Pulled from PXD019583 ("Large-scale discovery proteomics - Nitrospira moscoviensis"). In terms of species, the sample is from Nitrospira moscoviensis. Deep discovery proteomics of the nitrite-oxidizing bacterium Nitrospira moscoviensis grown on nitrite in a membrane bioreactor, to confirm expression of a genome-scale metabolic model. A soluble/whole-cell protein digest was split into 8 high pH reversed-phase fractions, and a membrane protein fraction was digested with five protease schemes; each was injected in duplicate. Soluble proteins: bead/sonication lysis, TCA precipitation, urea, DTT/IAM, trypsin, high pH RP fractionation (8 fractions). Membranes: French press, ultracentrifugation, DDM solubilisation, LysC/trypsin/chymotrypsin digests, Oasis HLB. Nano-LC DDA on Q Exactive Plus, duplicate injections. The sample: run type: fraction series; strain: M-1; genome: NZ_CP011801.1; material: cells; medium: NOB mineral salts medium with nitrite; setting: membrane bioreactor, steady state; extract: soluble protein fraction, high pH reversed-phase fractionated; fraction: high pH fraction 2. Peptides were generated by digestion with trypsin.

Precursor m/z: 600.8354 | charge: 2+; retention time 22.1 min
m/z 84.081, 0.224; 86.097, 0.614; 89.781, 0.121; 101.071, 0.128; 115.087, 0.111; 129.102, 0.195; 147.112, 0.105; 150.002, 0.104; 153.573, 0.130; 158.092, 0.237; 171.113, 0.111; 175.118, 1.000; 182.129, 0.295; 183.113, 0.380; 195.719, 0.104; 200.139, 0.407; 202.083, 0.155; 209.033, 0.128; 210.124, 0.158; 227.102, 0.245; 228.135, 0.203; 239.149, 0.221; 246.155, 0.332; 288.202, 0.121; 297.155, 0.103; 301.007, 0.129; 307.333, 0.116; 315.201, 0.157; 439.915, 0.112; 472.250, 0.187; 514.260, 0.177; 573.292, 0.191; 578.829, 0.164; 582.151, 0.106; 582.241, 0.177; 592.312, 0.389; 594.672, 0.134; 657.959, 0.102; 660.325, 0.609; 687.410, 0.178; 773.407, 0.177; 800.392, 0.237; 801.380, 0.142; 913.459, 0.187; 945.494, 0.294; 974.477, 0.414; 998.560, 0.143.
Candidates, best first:
- VREETGQLLR | almost certain
Monoisotopic mass: 1199.6622 Da
Precursor mass error: -5.0 ppm
Intensity explained: 32%
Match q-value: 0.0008
Source protein: 1-deoxy-D-xylulose-5-phosphate synthase (dxs, A0A0K2G973)
Residues: 201-210
Ions assigned: y1 = 175.118 | imm. L/I = 86.097 | y8 = 945.494 | y1-NH3 = 158.092 | b7 = 800.392 | b2-NH3 = 239.149 | b8 = 913.459 | y6 = 687.410 | b4 = 514.260 | imm. Q = 101.071 | y2 = 288.202
Further peaks fit a co-eluting peptide: QVSNISTPEAR, charge 2, m/z 601.31; its peaks: b2 = 228.135 | y2 = 246.155 | y4 = 472.250 | y5 = 573.292 | y6 = 660.325 | y7 = 773.407